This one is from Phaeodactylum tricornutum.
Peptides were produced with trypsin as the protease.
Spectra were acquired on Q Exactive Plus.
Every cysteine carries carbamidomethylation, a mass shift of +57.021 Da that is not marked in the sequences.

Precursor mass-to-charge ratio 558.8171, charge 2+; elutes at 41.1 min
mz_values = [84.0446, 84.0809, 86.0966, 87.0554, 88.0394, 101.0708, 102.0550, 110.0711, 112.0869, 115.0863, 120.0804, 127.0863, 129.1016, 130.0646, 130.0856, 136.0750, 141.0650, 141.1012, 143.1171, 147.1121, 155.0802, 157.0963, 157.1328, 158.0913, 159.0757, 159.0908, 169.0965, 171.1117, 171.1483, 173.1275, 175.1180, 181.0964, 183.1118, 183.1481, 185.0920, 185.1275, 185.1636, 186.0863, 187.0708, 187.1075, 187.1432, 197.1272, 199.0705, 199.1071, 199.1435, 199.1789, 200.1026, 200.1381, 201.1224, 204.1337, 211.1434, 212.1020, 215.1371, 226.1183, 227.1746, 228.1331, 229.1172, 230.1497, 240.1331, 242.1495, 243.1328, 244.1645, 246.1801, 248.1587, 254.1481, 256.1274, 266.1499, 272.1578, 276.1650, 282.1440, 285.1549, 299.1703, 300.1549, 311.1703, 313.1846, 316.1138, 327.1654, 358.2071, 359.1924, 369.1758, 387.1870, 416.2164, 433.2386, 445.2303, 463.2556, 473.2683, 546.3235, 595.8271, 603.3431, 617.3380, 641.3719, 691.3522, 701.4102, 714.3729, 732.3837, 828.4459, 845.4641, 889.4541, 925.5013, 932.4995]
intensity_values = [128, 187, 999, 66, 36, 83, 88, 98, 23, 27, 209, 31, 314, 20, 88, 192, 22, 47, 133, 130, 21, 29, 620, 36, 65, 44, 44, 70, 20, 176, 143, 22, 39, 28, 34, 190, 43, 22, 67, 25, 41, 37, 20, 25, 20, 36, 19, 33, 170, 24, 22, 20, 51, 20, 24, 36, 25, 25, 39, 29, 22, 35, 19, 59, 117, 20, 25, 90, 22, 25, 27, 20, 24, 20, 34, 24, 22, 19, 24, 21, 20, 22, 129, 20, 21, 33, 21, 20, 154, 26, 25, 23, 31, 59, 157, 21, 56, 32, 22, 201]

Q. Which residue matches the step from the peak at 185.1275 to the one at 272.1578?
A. It works out to 87.0303, which fits serine (S) (residue mass 87.0320).

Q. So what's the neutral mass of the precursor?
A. Result 1115.620 Da; calc: (m/z − 1.00728) × 2.

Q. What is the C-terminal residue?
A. K, lysine.

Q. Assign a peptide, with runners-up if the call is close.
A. AISLEGLGQTK 99%

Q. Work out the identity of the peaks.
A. y(1) +K 147.11; y(2) +T 248.16; y(4) +GQ 433.24; y(5) +L 546.32; y(6) +G 603.34; y(7) +E 732.38; y(8) +L 845.46; y(9) +S 932.50; b(2) +AI 185.13; b(3) +S 272.16; y(1)-H2O 129.10; y(1)-NH3 130.09; y(2)-H2O 230.15; y(3)-H2O 358.21; y(3)-NH3 359.19; y(4)-NH3 416.22; y(7)-H2O 714.37; y(8)-NH3 828.45; b(3)-H2O 254.15; a(2) 157.13; a(3) 244.16; int GL-CO 143.12; int GQ-CO 158.09; int EG-CO 159.08; int GL 171.11; int IS-CO 173.13; int IS-H2O 183.11; int GQ 186.09; int EG 187.07; int IS 201.12; int LE-CO 215.14; int GLG 228.13; int LE 243.13; int LEG-H2O 282.14; int LGQ 299.17; int LEG 300.15; int SLEG 387.19; imm E-H2O 84.04; imm K-NH3 84.08; imm L/I 86.10; imm Q 101.07; imm E 102.06

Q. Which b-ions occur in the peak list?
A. b2 and b3.

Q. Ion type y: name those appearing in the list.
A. y1, y2, y4, y5, y6, y7, y8 and y9.

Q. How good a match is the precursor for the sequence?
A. theoretical_mz=558.8166; error=+0.9 ppm.